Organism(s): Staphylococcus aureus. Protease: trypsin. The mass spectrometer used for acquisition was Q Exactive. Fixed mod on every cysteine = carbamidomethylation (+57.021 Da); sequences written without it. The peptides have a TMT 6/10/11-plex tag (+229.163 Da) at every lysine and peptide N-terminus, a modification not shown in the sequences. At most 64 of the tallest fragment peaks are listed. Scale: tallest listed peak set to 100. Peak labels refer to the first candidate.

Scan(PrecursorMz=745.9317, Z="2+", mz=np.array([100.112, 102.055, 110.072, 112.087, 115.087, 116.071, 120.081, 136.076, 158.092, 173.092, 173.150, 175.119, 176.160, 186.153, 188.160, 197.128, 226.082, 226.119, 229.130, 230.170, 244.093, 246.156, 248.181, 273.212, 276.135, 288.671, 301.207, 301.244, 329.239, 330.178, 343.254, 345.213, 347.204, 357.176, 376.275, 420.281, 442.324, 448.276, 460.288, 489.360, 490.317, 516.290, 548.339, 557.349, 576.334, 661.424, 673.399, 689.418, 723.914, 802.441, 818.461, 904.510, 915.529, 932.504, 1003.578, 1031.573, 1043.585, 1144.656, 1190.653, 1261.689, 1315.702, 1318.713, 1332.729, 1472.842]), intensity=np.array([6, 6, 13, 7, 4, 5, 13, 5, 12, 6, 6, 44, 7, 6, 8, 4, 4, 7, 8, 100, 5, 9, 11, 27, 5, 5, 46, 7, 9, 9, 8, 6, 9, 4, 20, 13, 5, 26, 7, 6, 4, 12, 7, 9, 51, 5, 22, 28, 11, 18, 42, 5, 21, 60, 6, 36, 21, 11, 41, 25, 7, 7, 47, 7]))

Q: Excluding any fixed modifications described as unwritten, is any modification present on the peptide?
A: Modifications to report: none.

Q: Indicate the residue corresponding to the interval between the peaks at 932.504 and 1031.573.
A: A gap of 99.069 fits valine (V), residue mass 99.068.

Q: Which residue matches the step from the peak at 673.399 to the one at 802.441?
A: The residue mass of glutamate (E) is 129.043, which matches the gap of 129.042.

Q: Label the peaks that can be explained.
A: 175.12 (y1) | 246.16 (y2) | 347.20 (y3) | 460.29 (y4) | 673.40 (y6) | 802.44 (y7) | 915.53 (y8) | 1043.59 (y9) | 1190.65 (y10) | 301.21 (b1) | 448.28 (b2) | 576.33 (b3) | 689.42 (b4) | 818.46 (b5) | 932.50 (b6) | 1031.57 (b7) | 1144.66 (b8) | 158.09 (y1-NH3) | 229.13 (y2-NH3) | 330.18 (y3-NH3) | 273.21 (a1) | 420.28 (a2) | 548.34 (a3) | 661.42 (a4) | 904.51 (a6) | 1003.58 (a7) | 173.09 (int(TA)) | 226.08 (int(EN-H2O)) | 244.09 (int(EN)) | 276.14 (int(FQ)) | 357.18 (int(IEN)) | 102.06 (Imm-E) | 112.09 (Imm-R-NH3) | 120.08 (Imm-F) | 230.17 (cleaved tag)

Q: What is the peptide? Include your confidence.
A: AFQIENVITAR
Confidence: confident, 99%

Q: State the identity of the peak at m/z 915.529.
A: m/z 915.529 is assigned as y8, that is, the last 8 residues (IENVITAR), charge 1+.

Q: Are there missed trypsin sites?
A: Count: 0.